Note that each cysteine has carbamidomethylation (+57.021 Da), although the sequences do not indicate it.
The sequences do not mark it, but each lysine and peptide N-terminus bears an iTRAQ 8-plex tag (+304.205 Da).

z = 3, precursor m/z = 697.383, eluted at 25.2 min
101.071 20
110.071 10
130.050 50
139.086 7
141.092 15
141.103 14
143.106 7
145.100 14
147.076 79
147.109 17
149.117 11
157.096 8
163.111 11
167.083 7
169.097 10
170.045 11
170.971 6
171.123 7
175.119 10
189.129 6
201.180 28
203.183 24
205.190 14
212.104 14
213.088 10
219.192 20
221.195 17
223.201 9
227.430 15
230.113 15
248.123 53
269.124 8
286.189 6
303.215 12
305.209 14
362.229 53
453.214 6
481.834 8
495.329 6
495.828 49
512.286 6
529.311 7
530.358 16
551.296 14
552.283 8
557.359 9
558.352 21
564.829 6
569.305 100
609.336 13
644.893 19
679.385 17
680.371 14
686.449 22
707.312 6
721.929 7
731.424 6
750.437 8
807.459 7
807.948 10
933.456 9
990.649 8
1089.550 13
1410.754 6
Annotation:
immonium Q: 101.07
y1-NH3: 130.05
y1: 147.08
int GGP: 212.10
y2-H2O: 230.11
y2: 248.12
int GGPG: 269.12
whole tag: 305.21
b1: 362.23
b4^2: 495.83
a3: 530.36
b3: 558.35
b8^2: 644.89
b10^2: 721.93
b11^2: 750.44
b13^2: 807.46
b4: 990.65
Best match: GPVKPSGGPGGGGTQTQ, very strong, 99%
Mods: only the fixed ones
Theoretical neutral mass: 2089.1377 Da
Matched intensity: 42%
Cleavages seen: 9 of 16
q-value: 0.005
Protein match: Probable ATP-dependent RNA helicase DDX6 (DDX6, A0A452G600)
Protein's organism: Capra hircus
Observed mass: 2089.127 Da
Order not shown by the fragments: P2-V3, P5-G8, P9-G10, T14-Q15

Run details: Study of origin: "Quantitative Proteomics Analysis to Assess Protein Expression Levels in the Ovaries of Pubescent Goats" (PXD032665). Sample from Capra hircus. Recorded for this sample: strain: Anhui white goat; material: ovary; itraq mix: prepubertal and pubertal ovaries. Proteolysis: trypsin. The data come from Q Exactive HF.